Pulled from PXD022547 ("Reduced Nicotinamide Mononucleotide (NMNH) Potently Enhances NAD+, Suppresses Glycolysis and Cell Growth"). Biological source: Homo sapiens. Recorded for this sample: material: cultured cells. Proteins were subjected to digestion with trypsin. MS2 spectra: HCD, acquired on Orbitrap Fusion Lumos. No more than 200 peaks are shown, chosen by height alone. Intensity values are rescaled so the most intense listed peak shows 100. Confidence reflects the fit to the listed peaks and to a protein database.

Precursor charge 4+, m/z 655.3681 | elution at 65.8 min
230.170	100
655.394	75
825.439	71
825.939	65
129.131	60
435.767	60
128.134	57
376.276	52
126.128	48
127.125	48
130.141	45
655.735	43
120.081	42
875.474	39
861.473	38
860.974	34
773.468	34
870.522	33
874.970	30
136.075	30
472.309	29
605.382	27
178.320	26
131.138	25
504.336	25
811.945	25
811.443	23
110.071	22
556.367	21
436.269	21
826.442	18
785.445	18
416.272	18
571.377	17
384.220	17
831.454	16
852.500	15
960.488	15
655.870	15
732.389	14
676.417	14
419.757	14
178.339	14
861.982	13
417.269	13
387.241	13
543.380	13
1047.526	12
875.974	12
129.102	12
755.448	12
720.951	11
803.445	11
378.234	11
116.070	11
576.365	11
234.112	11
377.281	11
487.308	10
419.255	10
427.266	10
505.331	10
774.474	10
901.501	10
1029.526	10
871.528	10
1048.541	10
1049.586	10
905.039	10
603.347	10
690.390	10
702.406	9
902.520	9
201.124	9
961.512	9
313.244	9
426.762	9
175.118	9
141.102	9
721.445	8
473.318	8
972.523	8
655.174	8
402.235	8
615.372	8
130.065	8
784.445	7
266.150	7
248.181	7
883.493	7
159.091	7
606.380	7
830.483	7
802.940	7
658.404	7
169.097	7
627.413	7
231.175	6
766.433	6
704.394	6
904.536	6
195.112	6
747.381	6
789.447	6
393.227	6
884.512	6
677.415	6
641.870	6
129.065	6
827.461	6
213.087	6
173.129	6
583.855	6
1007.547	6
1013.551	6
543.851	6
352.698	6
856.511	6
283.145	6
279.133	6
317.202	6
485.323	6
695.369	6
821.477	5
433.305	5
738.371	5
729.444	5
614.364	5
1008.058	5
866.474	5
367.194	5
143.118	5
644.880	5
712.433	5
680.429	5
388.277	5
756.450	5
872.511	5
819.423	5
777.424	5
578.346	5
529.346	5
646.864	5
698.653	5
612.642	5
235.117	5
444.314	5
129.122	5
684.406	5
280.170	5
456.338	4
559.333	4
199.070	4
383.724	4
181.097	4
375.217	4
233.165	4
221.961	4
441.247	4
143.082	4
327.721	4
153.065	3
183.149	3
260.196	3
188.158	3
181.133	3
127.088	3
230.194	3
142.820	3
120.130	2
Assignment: FLREWVESMGGK(+229.16)VPPATQK(+229.16)
Assignment confidence: 99%
Chemical formula: C114[13C]8H194N28[15N]2O31S; Monoisotopic mass: 2617.4456 Da; Precursor error: -0.9 ppm; Matched intensity: 53%; Bonds covered: 13 of 18; Measured neutral mass: 2617.443 Da
Peak identities: 376.276 y1, 504.336 y2, 605.382 y3, 676.417 y4, 773.468 y5, 387.241 y5^2, 870.522 y6, 435.767 y6^2, 720.951 y10^2, 417.269 b3, 732.389 b5, 831.454 b6, 960.488 b7, 1047.526 b8, 825.439 b12^2, 874.970 b13^2, 1007.547 b16^2, 487.308 y2-NH3, 658.404 y4-H2O, 378.234 y5-H2O^2, 852.500 y6-H2O, 426.762 y6-H2O^2, 712.433 y10-NH3^2, 821.477 y12-NH3^2, 1029.526 b8-H2O, 866.474 b13-NH3^2, 233.165 a2, 266.150 PPA internal, 472.309 GGK(+229.16) internal, 571.377 GGK(+229.16)V internal, 603.347 MGGK(+229.16) internal, 120.081 Imm-F, 159.091 Imm-W, 230.170 intact tag, 126.128 reporter ion, 127.125 reporter ion, 128.134 reporter ion, 129.131 reporter ion, 130.141 reporter ion, 131.138 reporter ion, 231.175 intact tag+i, 377.281 y1+i, 436.269 y6^2+i, 606.380 y3+i, 677.415 y4+i, 774.474 y5+i, 825.939 b12^2+i, 826.442 b12^2+2i, 871.528 y6+i, 875.474 b13^2+i, 875.974 b13^2+2i